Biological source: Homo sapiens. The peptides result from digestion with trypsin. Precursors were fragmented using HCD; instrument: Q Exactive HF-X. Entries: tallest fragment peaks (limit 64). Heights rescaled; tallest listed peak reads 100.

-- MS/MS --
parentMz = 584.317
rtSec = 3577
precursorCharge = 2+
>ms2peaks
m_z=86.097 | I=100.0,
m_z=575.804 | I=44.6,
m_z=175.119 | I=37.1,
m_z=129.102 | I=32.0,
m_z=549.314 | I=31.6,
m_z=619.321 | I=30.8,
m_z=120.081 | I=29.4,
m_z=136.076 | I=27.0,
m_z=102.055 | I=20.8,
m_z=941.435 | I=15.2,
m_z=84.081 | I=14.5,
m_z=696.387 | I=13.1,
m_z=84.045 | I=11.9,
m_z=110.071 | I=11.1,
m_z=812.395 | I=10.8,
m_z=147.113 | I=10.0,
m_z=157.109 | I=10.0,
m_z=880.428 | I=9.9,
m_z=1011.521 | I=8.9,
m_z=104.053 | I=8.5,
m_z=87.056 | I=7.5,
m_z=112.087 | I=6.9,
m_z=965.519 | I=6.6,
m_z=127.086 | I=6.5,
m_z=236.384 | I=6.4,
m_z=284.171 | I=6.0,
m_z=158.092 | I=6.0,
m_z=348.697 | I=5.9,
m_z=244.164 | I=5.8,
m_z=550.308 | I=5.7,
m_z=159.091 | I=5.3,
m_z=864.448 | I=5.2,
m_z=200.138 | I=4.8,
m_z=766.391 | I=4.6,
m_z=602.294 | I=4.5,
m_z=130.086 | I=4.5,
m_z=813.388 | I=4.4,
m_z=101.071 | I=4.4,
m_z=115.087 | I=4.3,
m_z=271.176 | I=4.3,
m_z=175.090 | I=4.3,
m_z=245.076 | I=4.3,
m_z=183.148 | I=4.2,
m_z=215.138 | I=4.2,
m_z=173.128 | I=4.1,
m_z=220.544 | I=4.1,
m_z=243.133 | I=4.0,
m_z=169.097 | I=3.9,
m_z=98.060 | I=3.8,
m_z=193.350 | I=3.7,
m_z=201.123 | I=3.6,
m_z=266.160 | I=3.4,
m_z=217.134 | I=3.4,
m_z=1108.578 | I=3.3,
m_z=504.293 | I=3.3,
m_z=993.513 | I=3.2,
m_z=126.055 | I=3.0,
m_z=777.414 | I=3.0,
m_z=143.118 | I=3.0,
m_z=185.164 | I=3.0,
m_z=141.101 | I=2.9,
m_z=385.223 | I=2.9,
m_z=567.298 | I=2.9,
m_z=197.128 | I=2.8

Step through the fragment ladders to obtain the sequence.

The 2+ precursor ion, m/z 584.317, has neutral mass 1166.619 Da.

y series from the C-terminal end, starting value H2O + H+ (19.018):
y1 175.119: +156.101 = R
y? 549.314: +374.195 = an unread stretch
y? 777.414: +228.100 = a gap that fits D + L/I, or E + V, or M + P, or N + N (order open)
y? 864.448: +87.034 = S
y? 1011.521: +147.073 = F
Subtracting the last y ion from MH+: 156.11 = R

b series read N-terminus first; origin at a proton (1.007):
b? 504.293: +503.286 = an unread stretch
b? 619.321: +115.028 = D
b? 766.391: +147.070 = F
b? 880.428: +114.037 = N
b? 993.513: +113.085 = L/I
The whole peptide (MH+ - H2O) lies 156.10 above the last b ion, matching R

b 504.293 plus y 777.414 differs from the neutral mass plus two protons by 113.07 = L/I

The peptide assignment is RFSLDFNLR, for which the calculated mass is 1166.620 Da. Caveat: nothing in these steps tells L from I.

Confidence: very high
Fragment matches:
| m/z | ion |
|---|---|
| 86.097 | imm. L/I |
| 87.056 | imm. N |
| 112.087 | imm. R-NH3 |
| 120.081 | imm. F |
| 157.109 | y1-H2O |
| 158.092 | y1-NH3 |
| 173.128 | internal-SL-CO |
| 175.119 | y1 |
| 201.123 | internal-SL |
| 271.176 | y2-NH3 |
| 385.223 | y3-NH3 |
| 504.293 | b4 |
| 549.314 | y4 |
| 575.804 | prec-NH3(2+) |
| 602.294 | b5-NH3 |
| 619.321 | b5 |
| 766.391 | b6 |
| 777.414 | y6 |
| 864.448 | y7 |
| 880.428 | b7 |
| 965.519 | a8 |
| 993.513 | b8 |
| 1011.521 | y8 |